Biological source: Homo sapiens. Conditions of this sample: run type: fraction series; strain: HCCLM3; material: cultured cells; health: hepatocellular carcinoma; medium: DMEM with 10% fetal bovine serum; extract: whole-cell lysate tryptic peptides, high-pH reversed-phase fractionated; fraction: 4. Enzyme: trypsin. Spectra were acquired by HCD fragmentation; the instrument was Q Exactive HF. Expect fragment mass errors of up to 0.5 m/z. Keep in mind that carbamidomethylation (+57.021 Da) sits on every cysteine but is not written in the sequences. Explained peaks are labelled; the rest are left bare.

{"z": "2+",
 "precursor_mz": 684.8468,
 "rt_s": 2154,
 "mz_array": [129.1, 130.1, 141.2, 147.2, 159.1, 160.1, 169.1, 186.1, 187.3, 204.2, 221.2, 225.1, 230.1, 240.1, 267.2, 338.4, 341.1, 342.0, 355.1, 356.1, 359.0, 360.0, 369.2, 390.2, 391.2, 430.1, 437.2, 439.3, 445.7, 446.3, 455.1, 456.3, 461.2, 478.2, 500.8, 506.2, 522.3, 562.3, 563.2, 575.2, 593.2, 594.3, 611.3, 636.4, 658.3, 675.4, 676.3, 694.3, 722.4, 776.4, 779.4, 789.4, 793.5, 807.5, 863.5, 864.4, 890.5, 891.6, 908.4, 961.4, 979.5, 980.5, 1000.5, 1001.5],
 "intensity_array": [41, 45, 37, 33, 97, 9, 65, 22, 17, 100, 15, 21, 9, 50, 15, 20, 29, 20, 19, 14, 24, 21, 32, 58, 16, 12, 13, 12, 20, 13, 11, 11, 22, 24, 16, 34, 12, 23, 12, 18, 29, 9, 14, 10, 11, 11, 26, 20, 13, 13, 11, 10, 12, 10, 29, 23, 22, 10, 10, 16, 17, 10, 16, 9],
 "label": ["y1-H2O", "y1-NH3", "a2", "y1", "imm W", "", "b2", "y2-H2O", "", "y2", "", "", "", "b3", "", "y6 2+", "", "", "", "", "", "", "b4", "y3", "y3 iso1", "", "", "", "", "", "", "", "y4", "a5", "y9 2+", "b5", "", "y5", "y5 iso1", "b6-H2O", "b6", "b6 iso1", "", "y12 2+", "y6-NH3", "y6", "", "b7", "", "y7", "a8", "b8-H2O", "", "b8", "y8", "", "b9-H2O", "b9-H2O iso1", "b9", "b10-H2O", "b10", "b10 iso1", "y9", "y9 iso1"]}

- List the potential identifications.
    PAAEHSTITAWGK, very strong, 99%

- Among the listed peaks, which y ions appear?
  y1, y2, y3, y4, y5, y6, y7, y8, y9 and y12.